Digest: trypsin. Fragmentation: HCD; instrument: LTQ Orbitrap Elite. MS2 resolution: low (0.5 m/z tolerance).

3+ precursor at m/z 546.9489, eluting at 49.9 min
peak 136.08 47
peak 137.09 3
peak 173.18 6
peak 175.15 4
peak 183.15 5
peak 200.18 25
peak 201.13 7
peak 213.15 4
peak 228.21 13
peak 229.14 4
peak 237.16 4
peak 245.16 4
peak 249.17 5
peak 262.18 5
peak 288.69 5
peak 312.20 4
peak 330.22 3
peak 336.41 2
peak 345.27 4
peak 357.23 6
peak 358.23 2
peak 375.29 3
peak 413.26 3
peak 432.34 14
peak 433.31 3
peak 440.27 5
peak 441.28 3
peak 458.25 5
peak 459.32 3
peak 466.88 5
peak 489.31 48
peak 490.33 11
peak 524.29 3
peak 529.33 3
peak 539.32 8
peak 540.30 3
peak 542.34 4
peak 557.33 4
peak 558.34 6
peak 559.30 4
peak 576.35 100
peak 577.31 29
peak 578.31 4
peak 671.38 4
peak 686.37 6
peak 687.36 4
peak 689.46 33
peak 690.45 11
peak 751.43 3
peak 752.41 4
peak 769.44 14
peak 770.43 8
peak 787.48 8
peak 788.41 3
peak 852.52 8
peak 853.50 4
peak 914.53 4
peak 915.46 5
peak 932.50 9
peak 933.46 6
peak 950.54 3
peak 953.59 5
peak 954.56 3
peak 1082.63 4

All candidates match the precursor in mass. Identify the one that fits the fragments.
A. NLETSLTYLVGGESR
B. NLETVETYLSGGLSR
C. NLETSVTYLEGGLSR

Best fit: B

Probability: 0.99
Annotated peaks: 175.15 (y(1)), 262.18 (y(2)), 375.29 (y(3)), 432.34 (y(4)), 489.31 (y(5)), 576.35 (y(6)), 288.69 (y(6)^2+), 345.27 (y(7)^2+), 852.52 (y(8)), 953.59 (y(9)), 1082.63 (y(10)), 228.21 (b(2)), 458.25 (b(4)), 557.33 (b(5)), 686.37 (b(6)), 787.48 (b(7)), 950.54 (b(8)), 558.34 (y(6)-H2O), 440.27 (b(4)-H2O), 539.32 (b(5)-H2O), 769.44 (b(7)-H2O), 932.50 (b(8)-H2O), 200.18 (a(2)), 689.46 (y(7) or b(13)^2+), 136.08 (Imm-Y), 433.31 (y(4) iso1), 490.33 (y(5) iso1), 577.31 (y(6) iso1), 770.43 (b(7)-H2O iso1), 788.41 (b(7) iso1), 853.50 (y(8) iso1), 954.56 (y(9) iso1)